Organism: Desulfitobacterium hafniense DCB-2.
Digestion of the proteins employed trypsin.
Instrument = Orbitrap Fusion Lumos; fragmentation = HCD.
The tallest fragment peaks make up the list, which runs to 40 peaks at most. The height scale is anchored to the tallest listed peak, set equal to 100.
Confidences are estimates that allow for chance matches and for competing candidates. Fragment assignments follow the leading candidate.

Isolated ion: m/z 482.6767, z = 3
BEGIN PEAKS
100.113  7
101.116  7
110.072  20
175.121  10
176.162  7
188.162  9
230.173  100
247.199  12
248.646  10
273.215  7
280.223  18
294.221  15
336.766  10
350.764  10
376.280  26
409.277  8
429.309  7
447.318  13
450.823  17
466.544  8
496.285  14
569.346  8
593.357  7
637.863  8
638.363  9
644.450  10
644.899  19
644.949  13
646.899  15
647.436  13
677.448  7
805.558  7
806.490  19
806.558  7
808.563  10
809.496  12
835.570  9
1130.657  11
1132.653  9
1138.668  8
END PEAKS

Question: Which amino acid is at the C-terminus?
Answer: Lysine (K)

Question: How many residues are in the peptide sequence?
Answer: 7 residues.

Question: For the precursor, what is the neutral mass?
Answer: The calculation (m/z − 1.00728) × 3 returns 1445.008 Da.

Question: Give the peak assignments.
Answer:
y1 376.280
y2 447.318
y4 647.436
b1²⁺ 294.221
b2²⁺ 350.764
b4²⁺ 450.823
y2-H2O 429.309
whole tag 230.173

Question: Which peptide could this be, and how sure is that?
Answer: [TMT6plex]-K[TMT6plex]LVTVAK[TMT6plex]
Posterior probability: 99%